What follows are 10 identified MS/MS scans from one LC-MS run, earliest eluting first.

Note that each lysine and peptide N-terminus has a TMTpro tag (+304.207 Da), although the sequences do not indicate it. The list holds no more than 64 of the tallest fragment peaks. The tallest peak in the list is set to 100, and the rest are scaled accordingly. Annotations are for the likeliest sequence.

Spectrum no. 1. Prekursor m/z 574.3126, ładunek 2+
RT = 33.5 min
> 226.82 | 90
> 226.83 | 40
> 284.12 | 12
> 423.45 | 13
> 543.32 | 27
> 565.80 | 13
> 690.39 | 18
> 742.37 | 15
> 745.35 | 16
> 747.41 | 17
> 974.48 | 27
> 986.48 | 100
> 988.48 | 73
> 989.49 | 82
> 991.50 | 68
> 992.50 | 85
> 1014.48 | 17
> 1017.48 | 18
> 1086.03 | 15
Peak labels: 742.37 is y6, 543.32 is b2, 690.39 is b3, 747.41 is b4, 565.80 is precursor-NH3^2
Candidate sequences:
1. THFGPER	90%
Calculated monoisotopic mass: 1146.6106 Da
Mass error: +0.0 ppm
Cleavages seen: 4 of 6
Protein's organism: Bdellovibrio bacteriovorus

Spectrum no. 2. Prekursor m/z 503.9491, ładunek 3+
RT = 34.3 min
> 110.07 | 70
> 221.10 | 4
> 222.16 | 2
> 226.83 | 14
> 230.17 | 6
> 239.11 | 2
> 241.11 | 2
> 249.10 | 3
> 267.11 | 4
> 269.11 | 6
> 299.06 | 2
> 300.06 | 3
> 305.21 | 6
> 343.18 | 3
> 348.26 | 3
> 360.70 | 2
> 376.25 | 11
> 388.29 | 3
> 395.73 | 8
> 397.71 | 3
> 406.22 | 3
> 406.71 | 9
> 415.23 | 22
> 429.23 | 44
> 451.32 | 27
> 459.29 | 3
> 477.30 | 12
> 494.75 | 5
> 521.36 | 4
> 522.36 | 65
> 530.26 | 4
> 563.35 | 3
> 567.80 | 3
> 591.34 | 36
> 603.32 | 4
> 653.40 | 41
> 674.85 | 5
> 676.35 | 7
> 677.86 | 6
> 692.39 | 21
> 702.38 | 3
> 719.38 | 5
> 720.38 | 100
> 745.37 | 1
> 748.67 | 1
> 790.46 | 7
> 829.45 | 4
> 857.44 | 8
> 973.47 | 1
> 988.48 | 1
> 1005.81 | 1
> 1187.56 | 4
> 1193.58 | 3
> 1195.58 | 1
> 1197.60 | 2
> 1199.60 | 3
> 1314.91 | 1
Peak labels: 451.32 is y1, 522.36 is y2, 653.40 is y3, 790.46 is y4, 395.73 is y4^2, 567.80 is y7^2, 376.25 is b1, 477.30 is b2, 591.34 is b3, 720.38 is b4, 857.44 is b5, 429.23 is b5^2, 988.48 is b6, 494.75 is b6^2, 530.26 is b7^2, 459.29 is b2-H2O, 702.38 is b4-H2O, 348.26 is a1, 563.35 is a3, 692.39 is a4, 829.45 is a5, 239.11 is int EH-CO, 241.11 is int HM-CO, 249.10 is int EH-H2O, 267.11 is int EH, 269.11 is int HM, 110.07 is imm. H, 305.21 is cleaved tag
Candidate sequences:
1. ATNEHMAK	99%
Calculated monoisotopic mass: 1508.8266 Da
Mass error: -0.8 ppm
Cleavages seen: 7 of 7
Protein's organism: Bdellovibrio bacteriovorus

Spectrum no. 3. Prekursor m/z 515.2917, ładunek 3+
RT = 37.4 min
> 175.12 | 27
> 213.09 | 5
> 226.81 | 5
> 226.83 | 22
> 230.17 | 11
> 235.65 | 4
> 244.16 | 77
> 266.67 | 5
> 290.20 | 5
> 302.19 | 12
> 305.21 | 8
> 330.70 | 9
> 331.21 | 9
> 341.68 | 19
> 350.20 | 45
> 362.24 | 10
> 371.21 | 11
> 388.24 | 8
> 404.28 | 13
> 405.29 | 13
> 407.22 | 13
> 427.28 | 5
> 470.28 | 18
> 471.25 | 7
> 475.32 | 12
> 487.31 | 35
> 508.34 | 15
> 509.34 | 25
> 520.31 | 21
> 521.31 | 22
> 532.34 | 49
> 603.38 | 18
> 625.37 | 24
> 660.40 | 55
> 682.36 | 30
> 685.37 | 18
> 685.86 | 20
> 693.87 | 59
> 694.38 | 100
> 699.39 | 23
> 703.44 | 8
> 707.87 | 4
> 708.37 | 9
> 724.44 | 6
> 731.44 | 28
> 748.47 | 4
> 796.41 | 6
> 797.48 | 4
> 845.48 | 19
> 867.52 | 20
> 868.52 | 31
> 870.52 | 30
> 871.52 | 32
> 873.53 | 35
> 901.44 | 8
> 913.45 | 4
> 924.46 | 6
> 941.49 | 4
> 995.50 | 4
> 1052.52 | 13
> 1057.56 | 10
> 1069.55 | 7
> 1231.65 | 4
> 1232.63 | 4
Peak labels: 175.12 is y1, 388.24 is y3, 487.31 is y4, 244.16 is y4^2, 699.39 is y6, 350.20 is y6^2, 407.22 is y7^2, 941.49 is y9, 471.25 is y9^2, 1069.55 is y11, 362.24 is b1, 475.32 is b2, 532.34 is b3, 603.38 is b4, 660.40 is b5, 731.44 is b6, 845.48 is b7, 1057.56 is b9, 371.21 is y3-NH3, 470.28 is y4-NH3, 235.65 is y4-NH3^2, 682.36 is y6-NH3, 341.68 is y6-NH3^2, 796.41 is y7-NH3, 924.46 is y9-NH3, 995.50 is y10-NH3, 1052.52 is y11-NH3, 703.44 is a6, 213.09 is int PD, 305.21 is cleaved tag
Candidate sequences:
1. GLGAGANPDVGRR	99%
Calculated monoisotopic mass: 1542.8551 Da
Mass error: -1.2 ppm
Cleavages seen: 10 of 12
Protein's organism: Bdellovibrio bacteriovorus

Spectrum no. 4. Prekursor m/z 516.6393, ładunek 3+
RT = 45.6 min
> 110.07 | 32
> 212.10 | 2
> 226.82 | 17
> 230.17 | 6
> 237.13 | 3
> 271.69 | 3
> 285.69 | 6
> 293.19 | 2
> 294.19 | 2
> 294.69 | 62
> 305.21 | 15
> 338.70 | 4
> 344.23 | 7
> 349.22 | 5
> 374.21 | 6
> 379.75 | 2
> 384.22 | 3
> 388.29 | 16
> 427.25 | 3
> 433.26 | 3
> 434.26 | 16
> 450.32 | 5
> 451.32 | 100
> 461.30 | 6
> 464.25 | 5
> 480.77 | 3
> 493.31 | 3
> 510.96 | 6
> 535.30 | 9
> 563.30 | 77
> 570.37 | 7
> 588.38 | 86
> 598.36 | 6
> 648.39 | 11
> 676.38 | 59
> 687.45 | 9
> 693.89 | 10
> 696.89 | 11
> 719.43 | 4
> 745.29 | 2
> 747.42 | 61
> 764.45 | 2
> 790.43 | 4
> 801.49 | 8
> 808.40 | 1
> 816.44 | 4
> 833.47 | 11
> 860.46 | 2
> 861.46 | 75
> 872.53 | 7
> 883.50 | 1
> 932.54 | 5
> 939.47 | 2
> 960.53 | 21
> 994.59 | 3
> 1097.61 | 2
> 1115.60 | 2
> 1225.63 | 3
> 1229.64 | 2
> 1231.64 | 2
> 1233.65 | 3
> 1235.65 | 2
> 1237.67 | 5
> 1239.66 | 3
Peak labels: 451.32 is y1, 588.38 is y2, 294.69 is y2^2, 687.45 is y3, 344.23 is y3^2, 801.49 is y4, 872.53 is y5, 493.31 is y6^2, 434.26 is b1, 563.30 is b2, 676.38 is b3, 747.42 is b4, 861.46 is b5, 960.53 is b6, 570.37 is y2-H2O, 535.30 is a2, 648.39 is a3, 719.43 is a4, 833.47 is a5, 932.54 is a6, 510.96 is precursor-NH3^3, 237.13 is int VH, 110.07 is imm. H, 305.21 is cleaved tag
Candidate sequences:
1. EEIANVHK	99%
Calculated monoisotopic mass: 1546.8964 Da
Mass error: -0.2 ppm
Cleavages seen: 7 of 7
Protein's organism: Bdellovibrio bacteriovorus

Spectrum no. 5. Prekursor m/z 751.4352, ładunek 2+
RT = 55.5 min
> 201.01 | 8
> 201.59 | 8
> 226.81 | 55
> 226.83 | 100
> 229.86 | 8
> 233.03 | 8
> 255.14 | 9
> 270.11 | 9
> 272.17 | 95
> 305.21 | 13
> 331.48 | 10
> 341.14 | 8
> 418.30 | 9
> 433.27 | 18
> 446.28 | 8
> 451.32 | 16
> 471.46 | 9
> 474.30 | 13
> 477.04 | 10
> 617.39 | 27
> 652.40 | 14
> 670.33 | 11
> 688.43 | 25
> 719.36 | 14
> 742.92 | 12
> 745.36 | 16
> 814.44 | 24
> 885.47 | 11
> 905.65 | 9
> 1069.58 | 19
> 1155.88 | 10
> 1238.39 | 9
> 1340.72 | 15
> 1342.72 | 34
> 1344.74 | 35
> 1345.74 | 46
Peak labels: 474.30 is y4, 814.44 is y7, 885.47 is y8, 1069.58 is y10, 433.27 is b1, 617.39 is b3, 688.43 is b4, 742.92 is precursor-NH3^2, 305.21 is cleaved tag
Candidate sequences:
1. QALAPNEVSLR	90%
Calculated monoisotopic mass: 1500.8585 Da
Mass error: -1.8 ppm
Cleavages seen: 4 of 10
Protein's organism: Bdellovibrio bacteriovorus

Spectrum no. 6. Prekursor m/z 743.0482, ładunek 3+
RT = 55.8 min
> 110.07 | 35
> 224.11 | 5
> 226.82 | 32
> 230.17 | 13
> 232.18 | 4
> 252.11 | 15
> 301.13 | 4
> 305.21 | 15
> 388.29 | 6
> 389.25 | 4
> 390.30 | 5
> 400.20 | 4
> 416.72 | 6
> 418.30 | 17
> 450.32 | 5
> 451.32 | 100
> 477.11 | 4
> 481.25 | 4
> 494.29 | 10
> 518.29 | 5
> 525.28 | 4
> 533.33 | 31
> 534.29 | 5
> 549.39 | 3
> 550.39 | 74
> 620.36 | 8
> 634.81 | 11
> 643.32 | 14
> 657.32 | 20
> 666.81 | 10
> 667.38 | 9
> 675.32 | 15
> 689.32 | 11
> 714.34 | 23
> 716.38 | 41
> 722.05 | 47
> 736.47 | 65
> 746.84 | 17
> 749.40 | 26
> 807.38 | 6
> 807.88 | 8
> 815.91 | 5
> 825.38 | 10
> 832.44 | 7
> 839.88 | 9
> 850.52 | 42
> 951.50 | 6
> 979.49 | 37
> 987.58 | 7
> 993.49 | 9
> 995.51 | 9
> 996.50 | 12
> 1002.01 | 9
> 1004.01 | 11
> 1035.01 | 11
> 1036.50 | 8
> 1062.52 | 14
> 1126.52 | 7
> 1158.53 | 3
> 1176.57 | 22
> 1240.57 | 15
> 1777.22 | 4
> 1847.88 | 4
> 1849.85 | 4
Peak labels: 451.32 is y1, 550.39 is y2, 736.47 is y3, 850.52 is y4, 987.58 is y5, 494.29 is y5^2, 418.30 is b1, 533.33 is b2, 620.36 is b3, 749.40 is b4, 979.49 is b6, 1126.52 is b7, 1240.57 is b8, 689.32 is b9^2, 832.44 is b5-H2O, 1062.52 is b7-CH4SO, 1176.57 is b8-CH4SO, 390.30 is a1, 951.50 is a6, 224.11 is int NH-CO, 252.11 is int NH, 301.13 is int NW, 400.20 is int NWV, 110.07 is imm. H, 305.21 is cleaved tag
Candidate sequences:
1. LDSETEM[Oxidation]NHNWVK	99%
Calculated monoisotopic mass: 2226.1236 Da
Mass error: -0.4 ppm
Cleavages seen: 11 of 12
Protein's organism: Bdellovibrio bacteriovorus

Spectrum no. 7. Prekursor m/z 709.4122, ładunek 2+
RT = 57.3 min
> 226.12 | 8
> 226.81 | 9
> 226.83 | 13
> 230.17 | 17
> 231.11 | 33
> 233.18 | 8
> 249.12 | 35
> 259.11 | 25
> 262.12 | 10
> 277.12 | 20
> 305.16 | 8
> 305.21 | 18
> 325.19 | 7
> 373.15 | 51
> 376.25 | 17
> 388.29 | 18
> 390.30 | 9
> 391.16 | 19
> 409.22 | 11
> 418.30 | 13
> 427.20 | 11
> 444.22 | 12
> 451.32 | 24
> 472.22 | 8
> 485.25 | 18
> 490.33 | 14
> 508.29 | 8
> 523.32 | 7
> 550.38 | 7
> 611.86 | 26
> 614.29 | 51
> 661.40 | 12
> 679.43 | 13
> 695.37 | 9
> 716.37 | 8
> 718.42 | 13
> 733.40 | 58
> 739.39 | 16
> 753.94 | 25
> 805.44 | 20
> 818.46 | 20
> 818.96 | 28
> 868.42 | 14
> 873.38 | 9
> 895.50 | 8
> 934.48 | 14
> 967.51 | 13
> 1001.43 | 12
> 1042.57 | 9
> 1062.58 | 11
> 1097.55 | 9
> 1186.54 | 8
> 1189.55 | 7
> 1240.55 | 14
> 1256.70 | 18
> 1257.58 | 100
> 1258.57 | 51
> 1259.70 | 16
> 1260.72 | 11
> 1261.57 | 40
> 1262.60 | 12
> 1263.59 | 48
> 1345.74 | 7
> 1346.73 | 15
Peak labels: 451.32 is y1, 550.38 is y2, 679.43 is y3, 895.50 is y5, 1042.57 is y6, 376.25 is b1, 523.32 is b2, 739.39 is b4, 967.51 is b6, 305.21 is cleaved tag
Candidate sequences:
1. AFTDEVK	90%
Calculated monoisotopic mass: 1416.8110 Da
Mass error: -0.8 ppm
Cleavages seen: 5 of 6
Protein's organism: Bdellovibrio bacteriovorus
Apparently also in the isolation window: LQSGDEYFR, charge 2, m/z 709.87; its peaks: 485.25 is y3, 614.29 is y4, 805.44 is b5, 873.38 is y7, 934.48 is b6, 1001.43 is y8, 1097.55 is b7

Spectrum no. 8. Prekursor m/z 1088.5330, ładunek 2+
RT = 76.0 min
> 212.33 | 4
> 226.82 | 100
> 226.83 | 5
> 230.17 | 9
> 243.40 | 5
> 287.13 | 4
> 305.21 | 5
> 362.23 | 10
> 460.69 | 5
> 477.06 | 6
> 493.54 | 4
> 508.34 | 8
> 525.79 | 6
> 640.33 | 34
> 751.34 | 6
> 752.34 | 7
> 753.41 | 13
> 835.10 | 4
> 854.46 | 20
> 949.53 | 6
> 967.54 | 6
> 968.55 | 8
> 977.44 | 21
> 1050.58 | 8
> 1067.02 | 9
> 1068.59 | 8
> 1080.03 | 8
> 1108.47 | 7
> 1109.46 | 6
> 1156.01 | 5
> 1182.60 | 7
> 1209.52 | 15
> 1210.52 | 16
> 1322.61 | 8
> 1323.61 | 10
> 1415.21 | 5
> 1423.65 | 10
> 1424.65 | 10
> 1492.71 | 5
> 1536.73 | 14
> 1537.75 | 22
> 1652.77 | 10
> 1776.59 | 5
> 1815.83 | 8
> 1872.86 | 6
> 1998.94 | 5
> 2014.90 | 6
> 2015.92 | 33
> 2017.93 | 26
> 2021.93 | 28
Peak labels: 751.34 is y6, 977.44 is y8, 1108.47 is y9, 1209.52 is y10, 1322.61 is y11, 1423.65 is y12, 1536.73 is y13, 362.23 is b1, 640.33 is b3, 753.41 is b4, 854.46 is b5, 967.54 is b6, 1068.59 is b7, 287.13 is y2-NH3, 949.53 is b6-H2O, 1050.58 is b7-H2O, 1080.03 is precursor-NH3^2, 305.21 is cleaved tag, 1210.52 is y10 M+1, 1323.61 is y11 M+1, 1424.65 is y12 M+1
Candidate sequences:
1. GYDITLTMPETMSQER	99%
Calculated monoisotopic mass: 2175.0512 Da
Mass error: +0.1 ppm
Cleavages seen: 8 of 15
Protein's organism: Bdellovibrio bacteriovorus

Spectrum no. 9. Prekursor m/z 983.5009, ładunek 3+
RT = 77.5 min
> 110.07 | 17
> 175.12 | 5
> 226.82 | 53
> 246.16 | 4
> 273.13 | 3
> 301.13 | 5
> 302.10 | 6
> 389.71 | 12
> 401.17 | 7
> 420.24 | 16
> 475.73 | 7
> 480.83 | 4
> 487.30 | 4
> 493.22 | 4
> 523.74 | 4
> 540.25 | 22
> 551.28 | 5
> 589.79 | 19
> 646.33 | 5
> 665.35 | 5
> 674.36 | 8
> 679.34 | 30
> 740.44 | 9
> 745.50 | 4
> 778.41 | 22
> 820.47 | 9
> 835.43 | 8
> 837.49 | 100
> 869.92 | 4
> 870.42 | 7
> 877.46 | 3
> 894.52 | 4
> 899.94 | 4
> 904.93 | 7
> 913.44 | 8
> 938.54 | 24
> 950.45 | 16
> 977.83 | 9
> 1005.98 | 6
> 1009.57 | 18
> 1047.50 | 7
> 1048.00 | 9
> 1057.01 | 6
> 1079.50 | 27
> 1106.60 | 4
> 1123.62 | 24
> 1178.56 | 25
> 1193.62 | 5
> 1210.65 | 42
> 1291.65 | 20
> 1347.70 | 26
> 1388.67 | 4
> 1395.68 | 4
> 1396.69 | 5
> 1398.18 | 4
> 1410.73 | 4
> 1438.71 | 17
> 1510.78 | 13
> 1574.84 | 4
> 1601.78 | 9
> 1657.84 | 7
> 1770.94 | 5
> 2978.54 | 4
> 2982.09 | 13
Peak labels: 175.12 is y1, 246.16 is y2, 487.30 is y5, 740.44 is y8, 837.49 is y9, 938.54 is y10, 1009.57 is y11, 1123.62 is y12, 1210.65 is y13, 1347.70 is y14, 674.36 is y14^2, 1510.78 is y15, 1657.84 is y16, 1770.94 is y17, 420.24 is b1, 551.28 is b2, 679.34 is b3, 778.41 is b4, 835.43 is b5, 950.45 is b6, 1079.50 is b7, 1178.56 is b8, 1291.65 is b9, 1438.71 is b10, 1601.78 is b11, 869.92 is b12^2, 913.44 is b13^2, 1005.98 is b15^2, 820.47 is y9-NH3, 1106.60 is y12-NH3, 1193.62 is y13-NH3, 665.35 is y14-H2O^2, 877.46 is y17-NH3^2, 1047.50 is b16-H2O^2, 977.83 is precursor-NH3^3, 273.13 is int YH-CO, 301.13 is int YH, 302.10 is int GDE, 401.17 is int VGDE, 110.07 is imm. H, 870.42 is b12^2 M+1, 1048.00 is b16-H2O^2 M+1
Candidate sequences:
1. DMQVGDEVLFYHSNATPPGVAGIAR	99%
Calculated monoisotopic mass: 2947.4823 Da
Mass error: -0.5 ppm
Cleavages seen: 20 of 24
Protein's organism: Bdellovibrio bacteriovorus

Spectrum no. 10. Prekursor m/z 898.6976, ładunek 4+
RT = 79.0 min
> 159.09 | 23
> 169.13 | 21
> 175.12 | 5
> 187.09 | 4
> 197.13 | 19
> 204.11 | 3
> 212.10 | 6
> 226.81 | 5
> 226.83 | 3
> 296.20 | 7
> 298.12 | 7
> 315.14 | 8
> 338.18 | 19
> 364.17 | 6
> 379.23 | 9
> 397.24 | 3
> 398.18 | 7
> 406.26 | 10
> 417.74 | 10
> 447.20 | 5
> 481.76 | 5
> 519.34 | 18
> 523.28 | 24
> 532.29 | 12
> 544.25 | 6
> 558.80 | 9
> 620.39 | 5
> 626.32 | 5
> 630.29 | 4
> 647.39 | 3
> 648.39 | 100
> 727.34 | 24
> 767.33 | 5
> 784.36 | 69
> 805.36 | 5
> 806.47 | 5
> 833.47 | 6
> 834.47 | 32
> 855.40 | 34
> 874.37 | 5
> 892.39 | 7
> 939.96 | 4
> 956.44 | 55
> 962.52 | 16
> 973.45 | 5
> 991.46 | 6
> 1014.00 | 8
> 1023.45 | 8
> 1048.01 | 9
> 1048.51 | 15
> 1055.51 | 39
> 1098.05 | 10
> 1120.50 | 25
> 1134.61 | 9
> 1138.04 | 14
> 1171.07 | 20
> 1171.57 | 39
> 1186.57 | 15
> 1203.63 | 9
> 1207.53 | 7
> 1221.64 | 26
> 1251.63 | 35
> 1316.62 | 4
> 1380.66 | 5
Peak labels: 175.12 is y1, 338.18 is y2, 630.29 is y4, 727.34 is y5, 364.17 is y5^2, 784.36 is y6, 855.40 is y7, 956.44 is y8, 1055.51 is y9, 1251.63 is y11, 626.32 is y11^2, 1380.66 is y12, 406.26 is b1, 519.34 is b2, 648.39 is b3, 834.47 is b4, 962.52 is b5, 1134.61 is b7, 1221.64 is b8, 939.96 is b14^2, 1171.07 is b18^2, 767.33 is y6-NH3, 1203.63 is b8-H2O, 1048.01 is b16-H2O^2, 1048.51 is b16-NH3^2, 620.39 is a3, 806.47 is a4, 169.13 is int PV-CO, 197.13 is int PV, 296.20 is int PVV, 315.14 is int WQ, 397.24 is int PVVT, 447.20 is int PPHD, 544.25 is int PPPHD, 159.09 is imm. W, 1171.57 is b18^2 M+1
Candidate sequences:
1. TLEWQTASPPPHDNFSVEPVVTAGPYEYR	99%
Calculated monoisotopic mass: 3590.7643 Da
Mass error: -0.8 ppm
Cleavages seen: 18 of 28
Protein's organism: Bdellovibrio bacteriovorus

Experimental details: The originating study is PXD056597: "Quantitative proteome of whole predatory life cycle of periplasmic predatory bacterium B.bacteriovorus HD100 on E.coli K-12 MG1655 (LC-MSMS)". The sample originates from Bdellovibrio bacteriovorus HD100. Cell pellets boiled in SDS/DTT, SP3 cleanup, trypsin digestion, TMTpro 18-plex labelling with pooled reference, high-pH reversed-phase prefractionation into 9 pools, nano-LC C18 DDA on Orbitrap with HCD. Experimental condition: strain: HD100 and K-12 MG1655; material: cell pellet; genotype: wild type; medium: Ca/HEPES buffer. Proteins were proteolysed with trypsin. Run on Orbitrap Fusion Lumos.